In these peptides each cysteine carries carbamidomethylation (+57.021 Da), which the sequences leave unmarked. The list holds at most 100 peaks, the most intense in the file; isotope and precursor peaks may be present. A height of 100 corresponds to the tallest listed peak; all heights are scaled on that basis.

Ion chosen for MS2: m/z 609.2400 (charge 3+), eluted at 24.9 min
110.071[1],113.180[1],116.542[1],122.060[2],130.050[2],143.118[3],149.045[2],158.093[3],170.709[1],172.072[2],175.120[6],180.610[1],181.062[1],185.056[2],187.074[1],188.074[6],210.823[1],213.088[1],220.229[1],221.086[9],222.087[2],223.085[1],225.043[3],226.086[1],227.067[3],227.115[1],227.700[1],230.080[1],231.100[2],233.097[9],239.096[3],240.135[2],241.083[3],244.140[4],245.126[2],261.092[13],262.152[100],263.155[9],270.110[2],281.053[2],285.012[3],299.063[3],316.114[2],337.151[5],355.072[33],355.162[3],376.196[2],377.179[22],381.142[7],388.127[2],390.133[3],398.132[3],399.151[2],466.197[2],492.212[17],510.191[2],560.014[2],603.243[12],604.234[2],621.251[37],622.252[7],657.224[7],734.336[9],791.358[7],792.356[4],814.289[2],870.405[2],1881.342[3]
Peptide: MEEEGTEDNGLEDDSR (0.99)
Molecular formula: C69H108N20O36S
Calculated mass: 1824.6956 Da
Error: +1.4 ppm
Intensity explained: 66%
Bond coverage: 9 of 15
Species: Homo sapiens
Peaks accounted for: 158.093 y1-NH3, 172.072 int. NG, 175.120 y1, 187.074 int. EG, 213.088 int. TE-H2O, 230.080 int. DN, 231.100 int. TE, 233.097 a2, 244.140 y2-H2O, 245.126 y2-NH3, 261.092 b2, 262.152 y2, 263.155 y2 isotope, 316.114 int. EEG, 377.179 y3, 390.133 b3, 492.212 y4, 603.243 precursor-H2O(3+), 621.251 y5, 622.252 y5 isotope, 734.336 y6, 791.358 y7, 792.356 y7 isotope

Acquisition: Sampled organism(s): Homo sapiens. Proteolysis was carried out with trypsin. Dissociation method: HCD.